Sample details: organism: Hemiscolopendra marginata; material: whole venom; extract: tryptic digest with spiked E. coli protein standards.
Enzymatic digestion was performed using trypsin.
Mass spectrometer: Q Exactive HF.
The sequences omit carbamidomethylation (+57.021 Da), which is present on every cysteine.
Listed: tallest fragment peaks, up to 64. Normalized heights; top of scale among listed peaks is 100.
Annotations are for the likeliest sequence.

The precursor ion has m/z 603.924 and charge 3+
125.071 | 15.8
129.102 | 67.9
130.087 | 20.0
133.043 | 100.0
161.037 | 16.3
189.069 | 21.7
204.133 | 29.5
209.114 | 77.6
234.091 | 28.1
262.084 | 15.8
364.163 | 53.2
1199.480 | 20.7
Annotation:
mz,ion
204.133,y2
364.163,y3
262.084,b2
129.102,y1-H2O
130.087,y1-NH3
133.043,a1
234.091,a2
Matches: {"CTTLHTCESNEICGK": "toss-up"}
Observed mass: 1808.750 Da